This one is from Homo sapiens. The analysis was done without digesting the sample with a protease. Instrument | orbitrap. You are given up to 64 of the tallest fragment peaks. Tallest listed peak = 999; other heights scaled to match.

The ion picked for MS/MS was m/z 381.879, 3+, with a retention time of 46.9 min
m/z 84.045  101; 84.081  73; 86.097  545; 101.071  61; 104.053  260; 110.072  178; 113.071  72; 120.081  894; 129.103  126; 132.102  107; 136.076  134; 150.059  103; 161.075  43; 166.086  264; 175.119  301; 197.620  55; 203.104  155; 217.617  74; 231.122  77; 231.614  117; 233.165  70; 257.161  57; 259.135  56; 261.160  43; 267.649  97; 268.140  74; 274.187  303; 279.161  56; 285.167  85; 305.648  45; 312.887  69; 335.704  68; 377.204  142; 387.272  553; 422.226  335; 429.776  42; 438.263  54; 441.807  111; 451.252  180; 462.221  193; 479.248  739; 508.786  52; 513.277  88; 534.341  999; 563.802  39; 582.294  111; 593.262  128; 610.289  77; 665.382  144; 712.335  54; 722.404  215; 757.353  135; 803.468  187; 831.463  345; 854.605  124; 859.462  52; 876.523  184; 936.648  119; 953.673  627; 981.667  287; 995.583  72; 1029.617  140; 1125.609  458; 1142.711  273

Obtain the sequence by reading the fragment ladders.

A neutral mass of 1142.615 Da follows from the precursor at m/z 381.879 with charge 3+.

Series: y; read from: C-terminus; start: water plus a proton (19.018):
y1 175.119: +156.101 = R
y2 274.187: +99.068 = V
y3 387.272: +113.085 = L/I
y4 534.341: +147.069 = F
y5 665.382: +131.041 = M
y6 722.404: +57.022 = G
y7 859.462: +137.058 = H
Mass difference, last y ion to MH+: 284.16 = a gap that may be Q + R (this step gives no order)

Take a proton (1.007) as the start and read the b series from the N-terminus:
b2 285.167: +284.160 = a gap that may be Q + R (this step gives no order)
b3 422.226: +137.059 = H
b4 479.248: +57.022 = G
b5 610.289: +131.041 = M
b6 757.353: +147.064 = F
Difference between MH+ less water and the last b ion: 368.26 = a stretch that the mass alone does not identify

Putting the steps together: <284.160>HGMFLVR. This is not a full sequence. L is written for L/I.

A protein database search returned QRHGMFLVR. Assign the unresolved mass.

The gap of 284.160 is QR, calculated 284.160.
Calculated mass 1142.613 Da; observed 1142.615 Da.

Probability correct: 99%
Identified fragments: {"y1": 175.119, "y2": 274.187, "y3": 387.272, "y4": 534.341, "y5": 665.382, "y6": 722.404, "y7": 859.462, "b2": 285.167, "b3": 422.226, "b4": 479.248, "b5": 610.289, "b5++": 305.648, "b6": 757.353, "y2-NH3": 257.161, "b2-NH3": 268.140, "b3-NH3++": 203.104, "b4-NH3": 462.221, "b4-H2O++": 231.122, "b4-NH3++": 231.614, "b5-NH3": 593.262, "a1": 101.071, "a4": 451.252, "a5": 582.294, "internal FL-CO": 233.165, "internal FL": 261.160, "imm Q-NH3": 84.045, "imm L/I": 86.097, "imm M": 104.053, "imm H": 110.072, "imm F": 120.081}